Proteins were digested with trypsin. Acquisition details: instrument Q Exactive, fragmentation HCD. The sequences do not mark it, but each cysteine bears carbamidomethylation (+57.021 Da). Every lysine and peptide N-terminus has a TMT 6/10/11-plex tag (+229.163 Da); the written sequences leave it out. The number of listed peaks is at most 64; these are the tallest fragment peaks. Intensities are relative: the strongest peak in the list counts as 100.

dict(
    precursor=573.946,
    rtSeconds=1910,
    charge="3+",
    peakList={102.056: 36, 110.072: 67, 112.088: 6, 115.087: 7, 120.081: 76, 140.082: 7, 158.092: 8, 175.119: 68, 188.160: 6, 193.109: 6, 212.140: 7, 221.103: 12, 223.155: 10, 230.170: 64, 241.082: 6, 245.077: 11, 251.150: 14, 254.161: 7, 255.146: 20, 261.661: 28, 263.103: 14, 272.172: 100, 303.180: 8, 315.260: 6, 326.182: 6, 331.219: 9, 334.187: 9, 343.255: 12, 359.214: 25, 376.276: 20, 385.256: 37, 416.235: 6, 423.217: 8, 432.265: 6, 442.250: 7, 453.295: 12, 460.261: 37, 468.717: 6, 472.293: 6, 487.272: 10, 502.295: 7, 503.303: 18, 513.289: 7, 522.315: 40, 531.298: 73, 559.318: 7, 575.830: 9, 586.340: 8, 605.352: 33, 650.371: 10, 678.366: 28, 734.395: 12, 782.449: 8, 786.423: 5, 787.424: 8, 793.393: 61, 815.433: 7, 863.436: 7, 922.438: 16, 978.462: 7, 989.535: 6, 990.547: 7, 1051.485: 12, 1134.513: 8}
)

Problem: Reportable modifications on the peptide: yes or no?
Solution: Yes. To report: oxidation on M8.

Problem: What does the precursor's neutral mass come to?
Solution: 1718.816 Da. Working: subtract the proton mass 1.00728 from the m/z, then multiply by 3.

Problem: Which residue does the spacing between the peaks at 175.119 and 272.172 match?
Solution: The gap equals 97.053 and corresponds to proline (P), which has a residue mass of 97.053.

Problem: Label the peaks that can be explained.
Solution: 175.12 -> y1; 272.17 -> y2; 385.26 -> y3; 522.32 -> y4; 261.66 -> y4++; 359.21 -> b1; 460.26 -> b2; 531.30 -> b3; 678.37 -> b4; 793.39 -> b5; 922.44 -> b6; 1051.49 -> b7; 158.09 -> y1-NH3; 254.16 -> y2-H2O; 255.15 -> y2-NH3; 605.35 -> y5-CH4SO; 734.40 -> y6-CH4SO; 863.44 -> y7-CH4SO; 978.46 -> y8-CH4SO; 442.25 -> b2-H2O; 513.29 -> b3-H2O; 1134.51 -> b8-CH4SO; 331.22 -> a1; 432.27 -> a2; 503.30 -> a3; 650.37 -> a4; 223.16 -> internal-HL-CO; 245.08 -> internal-DE; 251.15 -> internal-HL; 263.10 -> internal-FD; 102.06 -> imm(E); 110.07 -> imm(H); 112.09 -> imm(R-NH3); 120.08 -> imm(F); 230.17 -> cleaved tag

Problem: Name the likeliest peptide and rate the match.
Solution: ETAFDEEM[Oxidation]HLPR - secure

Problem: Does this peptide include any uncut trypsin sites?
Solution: No missed cleavages.

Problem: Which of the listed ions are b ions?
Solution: b1, b2, b3, b4, b5, b6 and b7.

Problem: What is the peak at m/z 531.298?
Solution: m/z: 531.298 | Ion: b3 | Description: the first 3 residues (ETA), charge 1+